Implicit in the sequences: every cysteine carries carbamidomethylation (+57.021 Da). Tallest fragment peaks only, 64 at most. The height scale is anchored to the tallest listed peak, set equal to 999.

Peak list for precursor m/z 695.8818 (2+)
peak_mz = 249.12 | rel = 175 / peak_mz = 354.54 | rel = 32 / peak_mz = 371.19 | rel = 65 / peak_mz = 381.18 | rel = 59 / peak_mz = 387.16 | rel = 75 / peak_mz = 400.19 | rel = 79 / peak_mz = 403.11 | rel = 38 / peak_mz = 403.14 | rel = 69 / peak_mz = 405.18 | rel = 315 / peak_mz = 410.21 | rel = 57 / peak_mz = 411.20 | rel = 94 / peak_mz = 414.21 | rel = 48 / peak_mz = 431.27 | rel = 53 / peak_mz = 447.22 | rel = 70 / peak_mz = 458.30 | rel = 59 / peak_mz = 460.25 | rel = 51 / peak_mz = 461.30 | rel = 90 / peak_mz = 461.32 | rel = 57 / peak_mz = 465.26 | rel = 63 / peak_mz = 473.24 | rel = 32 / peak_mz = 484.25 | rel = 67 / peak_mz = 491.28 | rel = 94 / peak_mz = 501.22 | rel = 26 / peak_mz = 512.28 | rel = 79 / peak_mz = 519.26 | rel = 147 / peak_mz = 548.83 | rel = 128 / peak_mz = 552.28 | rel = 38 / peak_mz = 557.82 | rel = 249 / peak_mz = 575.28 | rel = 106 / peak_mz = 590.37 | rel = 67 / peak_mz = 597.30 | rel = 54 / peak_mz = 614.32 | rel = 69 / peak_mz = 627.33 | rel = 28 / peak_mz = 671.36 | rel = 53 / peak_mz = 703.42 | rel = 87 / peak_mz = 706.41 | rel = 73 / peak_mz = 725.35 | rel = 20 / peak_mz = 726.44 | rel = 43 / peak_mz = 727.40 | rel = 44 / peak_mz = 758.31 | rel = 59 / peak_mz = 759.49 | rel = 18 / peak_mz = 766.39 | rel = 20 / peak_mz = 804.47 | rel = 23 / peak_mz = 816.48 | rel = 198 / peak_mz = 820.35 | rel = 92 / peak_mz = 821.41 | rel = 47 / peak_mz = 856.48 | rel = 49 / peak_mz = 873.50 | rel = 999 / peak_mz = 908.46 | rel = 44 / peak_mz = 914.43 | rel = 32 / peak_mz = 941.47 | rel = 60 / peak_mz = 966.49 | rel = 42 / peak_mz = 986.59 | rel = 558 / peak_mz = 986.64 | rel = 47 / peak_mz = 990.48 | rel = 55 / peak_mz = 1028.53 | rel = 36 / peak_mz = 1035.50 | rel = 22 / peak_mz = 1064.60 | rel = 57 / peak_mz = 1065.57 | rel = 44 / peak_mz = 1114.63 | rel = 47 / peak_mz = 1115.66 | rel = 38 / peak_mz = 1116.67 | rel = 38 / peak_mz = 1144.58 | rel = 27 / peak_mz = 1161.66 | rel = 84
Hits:
- FEQLGLNESLLK (0.90)
Modifications: none
Monoisotopic mass: 1389.7504 Da
Error: -1.0 ppm
Share of listed intensity explained: 51%
Bonds covered: 4 of 11
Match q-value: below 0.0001
Labelled peaks:
249.12 a2
387.16 b3-H2O
405.18 b3
548.83 y10-H2O^2
557.82 y10^2
575.28 b5
816.48 y7
856.48 y8-NH3
873.50 y8
914.43 b8-NH3
986.59 y9
1114.63 y10

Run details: The sample under study is from Flavobacterium johnsoniae. Sample details: medium: CYE medium. The protease here was trypsin. The peptides were measured on timsTOF Pro.